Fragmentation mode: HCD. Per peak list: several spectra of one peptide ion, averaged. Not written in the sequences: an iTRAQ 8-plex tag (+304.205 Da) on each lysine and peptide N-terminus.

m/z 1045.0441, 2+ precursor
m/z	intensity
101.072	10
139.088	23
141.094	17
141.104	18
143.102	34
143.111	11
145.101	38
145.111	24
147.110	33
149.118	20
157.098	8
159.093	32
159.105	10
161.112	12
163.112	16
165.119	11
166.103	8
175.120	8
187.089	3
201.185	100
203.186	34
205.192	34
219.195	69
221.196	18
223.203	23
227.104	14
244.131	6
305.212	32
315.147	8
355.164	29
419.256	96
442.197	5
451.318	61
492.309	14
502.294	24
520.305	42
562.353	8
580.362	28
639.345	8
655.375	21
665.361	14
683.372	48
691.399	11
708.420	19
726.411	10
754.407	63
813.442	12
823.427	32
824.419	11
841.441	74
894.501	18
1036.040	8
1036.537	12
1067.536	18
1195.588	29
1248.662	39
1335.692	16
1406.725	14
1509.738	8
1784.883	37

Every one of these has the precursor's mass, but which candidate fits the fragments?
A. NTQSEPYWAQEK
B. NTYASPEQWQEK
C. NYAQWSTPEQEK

B, i.e. NTYASPEQWQEK. How many b and y ions match? 6 for A, 15 for B and 6 for C.

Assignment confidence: high
Labelled peaks: {"Imm-Q": 101.072, "Imm-W": 159.093, "int(PE)": 227.104, "cleaved tag": 305.212, "int(QW)": 315.147, "int(PEQ)": 355.164, "b1": 419.256, "int(SPEQ)": 442.197, "y1": 451.318, "a2": 492.309, "b2-H2O": 502.294, "b2": 520.305, "y2-H2O": 562.353, "y2": 580.362, "a3": 655.375, "b3-H2O": 665.361, "b3": 683.372, "y3-NH3": 691.399, "y3": 708.420, "a4": 726.411, "b4": 754.407, "a5": 813.442, "b5-H2O": 823.427, "b5-NH3": 824.419, "b5": 841.441, "y4": 894.501, "parent-H2O^2": 1036.040, "parent-NH3^2": 1036.537, "b7": 1067.536, "b8": 1195.588, "y7": 1248.662, "y8": 1335.692, "y9": 1406.725, "b10": 1509.738}